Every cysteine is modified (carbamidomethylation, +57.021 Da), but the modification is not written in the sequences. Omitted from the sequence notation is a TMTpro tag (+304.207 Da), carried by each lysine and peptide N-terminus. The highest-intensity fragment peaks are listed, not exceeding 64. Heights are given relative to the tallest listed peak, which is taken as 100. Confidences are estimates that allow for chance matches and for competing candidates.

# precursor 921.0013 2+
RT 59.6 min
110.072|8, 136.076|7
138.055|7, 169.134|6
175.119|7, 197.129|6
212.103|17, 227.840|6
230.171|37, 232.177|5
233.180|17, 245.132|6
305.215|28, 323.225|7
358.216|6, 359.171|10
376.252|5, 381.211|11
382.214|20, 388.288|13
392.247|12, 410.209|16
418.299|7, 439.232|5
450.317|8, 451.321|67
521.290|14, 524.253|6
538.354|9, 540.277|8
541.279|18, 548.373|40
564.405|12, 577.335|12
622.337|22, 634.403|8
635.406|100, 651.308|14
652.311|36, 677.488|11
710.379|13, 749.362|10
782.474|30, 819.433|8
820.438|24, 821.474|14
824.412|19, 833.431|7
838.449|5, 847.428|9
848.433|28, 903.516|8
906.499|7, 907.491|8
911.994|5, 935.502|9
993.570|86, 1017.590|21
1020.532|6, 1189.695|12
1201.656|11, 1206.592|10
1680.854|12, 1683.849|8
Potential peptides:
1. SETW(+15.99)PVGESPK (prob. 0.90)
Modified residues: oxidation on W4 | Chemical formula: C70[13C]14H131N15[15N]4O26 | Calculated mass: 1839.9864 Da | Explained intensity: 37% | Cleavages seen: 8 of 10 | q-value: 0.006
Annotated peaks:
ion	m/z
y3	635.41
y1	451.32
y2	548.37
cleaved tag	305.22
b3	622.34
y7	1017.59
b4	824.41
b2	521.29
y5	821.47
b1	392.25
y8-H2O	1201.66
b8	1206.59
y6-NH3	903.52
b6	1020.53
parent-H2O++	911.99

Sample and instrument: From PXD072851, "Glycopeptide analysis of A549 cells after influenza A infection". Sample conditions: organism: Homo sapiens; influenza A virus; strain: A549; material: cells; fraction: F13. Protease: trypsin. Fragmentation was carried out by HCD.